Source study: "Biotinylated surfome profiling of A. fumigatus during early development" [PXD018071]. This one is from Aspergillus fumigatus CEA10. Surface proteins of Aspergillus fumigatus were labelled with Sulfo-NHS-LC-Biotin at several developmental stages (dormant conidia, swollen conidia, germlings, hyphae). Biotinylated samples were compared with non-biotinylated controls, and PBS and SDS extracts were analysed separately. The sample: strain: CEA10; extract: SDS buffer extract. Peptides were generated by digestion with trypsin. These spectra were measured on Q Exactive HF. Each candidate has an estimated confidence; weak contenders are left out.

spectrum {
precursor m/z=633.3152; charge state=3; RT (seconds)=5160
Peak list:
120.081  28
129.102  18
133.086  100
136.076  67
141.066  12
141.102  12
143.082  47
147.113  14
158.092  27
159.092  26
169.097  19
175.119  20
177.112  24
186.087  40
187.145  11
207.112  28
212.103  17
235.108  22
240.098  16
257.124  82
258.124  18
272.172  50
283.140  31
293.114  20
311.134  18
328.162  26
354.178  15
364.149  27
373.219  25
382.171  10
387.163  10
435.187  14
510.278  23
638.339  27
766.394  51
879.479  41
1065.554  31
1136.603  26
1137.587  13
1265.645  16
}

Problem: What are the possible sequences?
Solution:
#1 AANAAAYEAWIQQHTPR | high, 99%

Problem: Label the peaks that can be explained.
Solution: 136.076 imm Y | 143.082 b2 | 158.092 y1-NH3 | 159.092 imm W | 175.119 y1 | 186.087 int. AN | 207.112 int. AY-CO | 235.108 int. AY | 240.098 b3-NH3 | 257.124 b3 | 258.124 int. AW | 272.172 y2 | 293.114 int. YE | 311.134 b4-NH3 | 328.162 b4 | 364.149 int. AYE | 373.219 y3 | 382.171 b5-NH3 | 387.163 int. EAW | 435.187 int. AAYE | 510.278 y4 | 638.339 y5 | 766.394 y6 | 879.479 y7 | 1065.554 y8 | 1136.603 y9 | 1265.645 y10

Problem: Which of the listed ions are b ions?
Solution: b2, b3 and b4.

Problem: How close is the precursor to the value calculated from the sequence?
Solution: Error in ppm: +0.4 (calculated m/z 633.3150).

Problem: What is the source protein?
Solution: Uncharacterized protein (KXV57_008753, A0A229WH24), residues 197 to 213.

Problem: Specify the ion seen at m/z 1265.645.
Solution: m/z 1265.645 is labelled y10, which refers to the last 10 residues (EAWIQQHTPR), charge 1+.